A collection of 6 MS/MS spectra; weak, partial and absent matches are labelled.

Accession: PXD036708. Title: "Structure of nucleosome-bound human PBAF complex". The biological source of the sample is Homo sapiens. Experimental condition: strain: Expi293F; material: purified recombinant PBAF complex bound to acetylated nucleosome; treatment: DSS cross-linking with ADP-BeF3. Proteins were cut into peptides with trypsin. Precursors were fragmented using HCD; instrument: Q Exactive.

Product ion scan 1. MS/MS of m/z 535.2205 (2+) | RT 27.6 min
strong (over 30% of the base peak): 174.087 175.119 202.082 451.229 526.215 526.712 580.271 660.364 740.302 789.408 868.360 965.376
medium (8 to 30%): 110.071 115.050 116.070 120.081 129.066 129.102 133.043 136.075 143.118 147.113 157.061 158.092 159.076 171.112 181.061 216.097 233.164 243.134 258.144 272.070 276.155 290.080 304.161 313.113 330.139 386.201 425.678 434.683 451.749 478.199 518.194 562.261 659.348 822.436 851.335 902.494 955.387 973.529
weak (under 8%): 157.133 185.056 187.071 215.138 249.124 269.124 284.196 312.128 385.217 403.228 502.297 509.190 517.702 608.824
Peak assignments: y1 = 175.119, y2 = 304.161, y3 = 451.229, y4 = 580.271, y5 = 740.302, y6 = 868.360, y6^2 = 434.683, y7 = 955.387, y7^2 = 478.199, b2 = 202.082, b3 = 330.139, y1-17 = 158.092, y4-18 = 562.261, y6-17 = 851.335, y6-18^2 = 425.678, b2-17 = 185.056, b3-18 = 312.128, b3-17 = 313.113, a2 = 174.087, precursor-18^2 = 526.215, precursor-17^2 = 526.712, int(SQ) = 216.097, int(C(cam)E-18) = 272.070, int(C(cam)E) = 290.080, imm(F) = 120.081, imm(C(cam)) = 133.043
Proposed sequence: NSQC(cam)EFER, very strong
Backbone bonds with an ion: 7 of 7; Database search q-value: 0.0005; Protein: Bromodomain-containing protein 7 (BRD7, Q9NPI1); Location: 335-342; Precursor neutral mass: 1068.426 Da

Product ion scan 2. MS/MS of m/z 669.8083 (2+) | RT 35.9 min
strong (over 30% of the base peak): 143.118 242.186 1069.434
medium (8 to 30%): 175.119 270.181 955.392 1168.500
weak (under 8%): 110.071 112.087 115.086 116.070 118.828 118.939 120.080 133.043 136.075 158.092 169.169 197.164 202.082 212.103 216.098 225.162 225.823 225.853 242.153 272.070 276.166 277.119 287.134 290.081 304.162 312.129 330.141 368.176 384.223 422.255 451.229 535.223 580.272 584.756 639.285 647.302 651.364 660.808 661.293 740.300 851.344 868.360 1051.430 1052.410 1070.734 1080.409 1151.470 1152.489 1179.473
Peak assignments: y1 = 175.119, y2 = 304.162, y3 = 451.229, y4 = 580.272, y5 = 740.300, y6 = 868.360, y7 = 955.392, y8 = 1069.434, y8^2 = 535.223, y9 = 1168.500, y9^2 = 584.756, b2 = 270.181, b3 = 384.223, y1-17 = 158.092, y2-17 = 287.134, y8-18 = 1051.430, y8-17 = 1052.410, y9-17 = 1151.470, a1 = 143.118, a2 = 242.186, precursor-18^2 = 660.808, precursor-17^2 = 661.293, int(NS) = 202.082, int(SQ) = 216.098, int(C(cam)E-18) = 272.070, int(EF) = 277.119, int(C(cam)E) = 290.081, int(NSQ-18) = 312.129, int(NSQ) = 330.141, imm(R-17) = 112.087, imm(F) = 120.080, imm(C(cam)) = 133.043
Proposed sequence: (cam)-LVNSQC(cam)EFER, moderate
Precursor neutral mass: 1337.602 Da

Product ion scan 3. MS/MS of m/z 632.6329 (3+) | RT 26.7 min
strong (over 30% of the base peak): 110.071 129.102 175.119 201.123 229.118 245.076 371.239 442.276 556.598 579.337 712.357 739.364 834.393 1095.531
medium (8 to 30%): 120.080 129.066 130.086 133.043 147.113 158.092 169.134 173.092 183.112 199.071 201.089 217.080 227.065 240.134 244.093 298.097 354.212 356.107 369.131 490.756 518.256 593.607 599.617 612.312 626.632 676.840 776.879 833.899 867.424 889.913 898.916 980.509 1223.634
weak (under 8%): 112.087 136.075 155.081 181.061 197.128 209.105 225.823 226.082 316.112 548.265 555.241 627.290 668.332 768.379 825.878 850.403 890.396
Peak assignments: y1 = 175.119, y3 = 371.239, y4 = 442.276, y5 = 579.337, y6 = 739.364, y7 = 867.424, y8 = 980.509, y8^2 = 490.756, y9 = 1095.531, y9^2 = 548.265, y10 = 1223.634, y10^2 = 612.312, y11^2 = 676.840, y12^2 = 712.357, y13^2 = 776.879, y13^3 = 518.256, y14^2 = 834.393, y14^3 = 556.598, y15^2 = 898.916, b2 = 229.118, y1-17 = 158.092, y3-17 = 354.212, y7-17 = 850.403, y11-17^2 = 668.332, y14-17^2 = 825.878, y15-18^2 = 889.913, y15-17^2 = 890.396, a2 = 201.123, precursor-18^3 = 626.632, int(PV-28) = 169.134, int(EA-28) = 173.092, int(PV) = 197.128, int(EA) = 201.089, int(HA) = 209.105, int(EN(deam)-28) = 217.080, int(EN(deam)-18) = 227.065, int(EN(deam)) = 245.076, int(C(cam)H) = 298.097, int(N(deam)EA) = 316.112, int(C(cam)HA) = 369.131, imm(H) = 110.071, imm(R-17) = 112.087, imm(C(cam)) = 133.043
Proposed sequence: VEN(deam)EAEKDLQC(cam)HAPVR, very strong
Backbone bonds with an ion: 14 of 15; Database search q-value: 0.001; Protein: Bromodomain-containing protein 7 (BRD7, Q9NPI1); Location: 97-112; Precursor neutral mass: 1894.877 Da

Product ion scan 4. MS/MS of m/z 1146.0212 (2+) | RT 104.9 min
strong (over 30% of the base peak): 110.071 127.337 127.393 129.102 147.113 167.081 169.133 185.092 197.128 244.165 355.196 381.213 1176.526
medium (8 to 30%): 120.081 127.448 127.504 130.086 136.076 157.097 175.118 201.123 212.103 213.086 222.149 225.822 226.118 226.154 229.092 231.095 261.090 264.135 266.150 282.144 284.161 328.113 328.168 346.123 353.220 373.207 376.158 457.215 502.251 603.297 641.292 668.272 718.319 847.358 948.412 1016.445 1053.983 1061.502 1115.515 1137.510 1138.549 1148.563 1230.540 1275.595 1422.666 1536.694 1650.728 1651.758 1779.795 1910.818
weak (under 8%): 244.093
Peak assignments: y1 = 147.113, y2 = 244.165, y3 = 373.207, y4 = 502.251, y5 = 603.297, y6 = 718.319, y7 = 847.358, y8 = 948.412, y9 = 1061.502, y10 = 1176.526, y11 = 1275.595, y12 = 1422.666, y13 = 1536.694, y14 = 1650.728, y15 = 1779.795, y16 = 1910.818, y18^2 = 1053.983, b2 = 185.092, b3 = 282.144, b4 = 381.213, b6 = 641.292, b9 = 1016.445, b10 = 1115.515, b11 = 1230.540, y1-18 = 129.102, y1-17 = 130.086, y2-18 = 226.154, y3-18 = 355.196, b2-18 = 167.081, b3-18 = 264.135, a2 = 157.097, a4 = 353.220, precursor-17^2 = 1137.510, int(PV-28) = 169.133, int(PV) = 197.128, int(TE-18) = 213.086, int(NN) = 229.092, int(TE) = 231.095, int(EN) = 244.093, int(ME) = 261.090, int(SPV-18) = 266.150, int(SPV) = 284.161, int(TED-18) = 328.113, int(PVM) = 328.168, int(TED) = 346.123, int(NNF) = 376.158, imm(F) = 120.081
Proposed sequence: PSPVMENNFVDLTEDTEEPK, very strong
Backbone bonds with an ion: 18 of 19; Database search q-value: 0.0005; Protein: Bromodomain-containing protein 7 (BRD7, Q9NPI1); Location: 620-639; Precursor neutral mass: 2290.028 Da

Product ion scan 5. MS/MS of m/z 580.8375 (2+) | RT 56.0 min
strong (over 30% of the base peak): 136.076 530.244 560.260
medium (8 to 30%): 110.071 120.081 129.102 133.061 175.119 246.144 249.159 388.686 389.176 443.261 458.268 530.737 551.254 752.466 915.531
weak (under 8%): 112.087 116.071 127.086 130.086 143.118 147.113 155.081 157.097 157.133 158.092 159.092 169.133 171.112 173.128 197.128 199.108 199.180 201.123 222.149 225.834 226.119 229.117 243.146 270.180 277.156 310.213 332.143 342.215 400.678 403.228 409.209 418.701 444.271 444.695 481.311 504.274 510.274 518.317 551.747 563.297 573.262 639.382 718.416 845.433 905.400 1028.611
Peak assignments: y1 = 133.061, y2 = 246.144, y3 = 409.209, y6 = 718.416, b2 = 243.146, b3 = 342.215, b4 = 443.261, b6 = 639.382, b7 = 752.466, b8 = 915.531, b8^2 = 458.268, b9 = 1028.611, y2-17 = 229.117, b2-17 = 226.119, int(PVL) = 310.213, imm(Y) = 136.076
Proposed sequence: NKVTPVLYLN, very strong
Backbone bonds with an ion: 7 of 9; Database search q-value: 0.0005; Protein: Bromodomain-containing protein 7 (BRD7, Q9NPI1); Location: 394-403; Precursor neutral mass: 1159.660 Da

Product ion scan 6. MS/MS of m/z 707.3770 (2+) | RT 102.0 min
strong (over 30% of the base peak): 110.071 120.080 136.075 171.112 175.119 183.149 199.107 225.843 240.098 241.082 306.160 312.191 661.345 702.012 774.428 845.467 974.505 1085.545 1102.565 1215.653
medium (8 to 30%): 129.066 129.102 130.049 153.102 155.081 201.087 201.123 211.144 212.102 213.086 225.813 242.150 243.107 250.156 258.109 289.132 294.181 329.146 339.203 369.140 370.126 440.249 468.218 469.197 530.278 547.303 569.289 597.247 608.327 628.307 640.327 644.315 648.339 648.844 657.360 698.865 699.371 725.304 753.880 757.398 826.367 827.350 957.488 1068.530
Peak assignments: y1 = 175.119, y2 = 306.160, y4 = 547.303, y5 = 661.345, y6 = 774.428, y7 = 845.467, y8 = 974.505, y9 = 1102.565, y10 = 1215.653, y10^2 = 608.327, b2 = 199.107, b3 = 312.191, b4 = 440.249, b5 = 569.289, b6 = 640.327, y2-17 = 289.132, y4-17 = 530.278, y5-17 = 644.315, y6-17 = 757.398, y8-17 = 957.488, y9-17 = 1085.545, y11-17^2 = 648.339, b3-18 = 294.181, a2 = 171.112, precursor-17^2 = 698.865, int(PL-28) = 183.149, int(EA) = 201.087, int(PL) = 211.144, int(QE-18) = 240.098, int(LQ) = 242.150, int(NQ) = 243.107, int(QE) = 258.109, int(QEA) = 329.146, int(PLQ) = 339.203, y11-17^2+i = 648.844, precursor-17^2+i = 699.371
Proposed sequence: TPLQEALNQLMR, very strong
Backbone bonds with an ion: 9 of 11; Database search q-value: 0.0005; Protein: Bromodomain-containing protein 7 (BRD7, Q9NPI1); Location: 134-145; Precursor neutral mass: 1412.739 Da